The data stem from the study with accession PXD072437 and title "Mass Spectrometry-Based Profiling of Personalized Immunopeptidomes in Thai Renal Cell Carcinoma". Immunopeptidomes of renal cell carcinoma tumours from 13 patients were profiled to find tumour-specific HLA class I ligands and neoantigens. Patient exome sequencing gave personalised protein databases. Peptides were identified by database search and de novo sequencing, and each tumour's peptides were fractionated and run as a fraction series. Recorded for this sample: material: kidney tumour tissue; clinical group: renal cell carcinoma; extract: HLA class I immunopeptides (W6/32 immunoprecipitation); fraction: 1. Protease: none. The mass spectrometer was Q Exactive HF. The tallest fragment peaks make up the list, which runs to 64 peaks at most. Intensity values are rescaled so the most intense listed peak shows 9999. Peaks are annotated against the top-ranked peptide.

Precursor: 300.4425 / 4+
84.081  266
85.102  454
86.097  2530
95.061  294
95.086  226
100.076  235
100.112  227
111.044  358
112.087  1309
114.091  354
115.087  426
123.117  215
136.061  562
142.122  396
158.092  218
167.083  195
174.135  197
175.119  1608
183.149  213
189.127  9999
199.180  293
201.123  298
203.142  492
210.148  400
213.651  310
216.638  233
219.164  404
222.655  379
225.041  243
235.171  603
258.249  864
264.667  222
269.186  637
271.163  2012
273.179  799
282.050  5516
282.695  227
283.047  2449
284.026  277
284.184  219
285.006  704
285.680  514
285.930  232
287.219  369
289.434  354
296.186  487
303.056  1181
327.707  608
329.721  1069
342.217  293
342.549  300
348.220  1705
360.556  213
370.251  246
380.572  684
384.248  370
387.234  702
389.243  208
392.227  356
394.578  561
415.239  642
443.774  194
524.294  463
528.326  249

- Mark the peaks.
  175.119 = y1 +R | 216.638 = y3++ +TR | 273.179 = y4++ +L | 329.721 = y5++ +L | 387.234 = y6++ +D | 348.220 = y8+++ +LR | 213.651 = b3++ +RLR | 271.163 = b4++ +D | 327.707 = b5++ +L | 384.248 = b6++ +L | 342.217 = b8+++ +TR | 158.092 = y1-NH3 | 415.239 = y3-NH3 | 528.326 = y4-NH3 | 264.667 = y4-NH3++ | 524.294 = b4-NH3 | 296.186 = precursor-NH3++++ | 86.097 = imm L/I | 112.087 = imm R-NH3 | 342.549 = b8+++ iso1

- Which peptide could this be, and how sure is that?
  RLRDLLTRR
Assignment confidence: 99%

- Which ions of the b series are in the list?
  b3, b4, b5, b6 and b8.

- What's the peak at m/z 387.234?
  Assignment for m/z 387.234: y6++, i.e. the last 6 residues (DLLTRR), charge 2+.

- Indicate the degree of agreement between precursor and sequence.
  The calculated m/z equals 300.4427; accordingly, the error equals -0.8 ppm.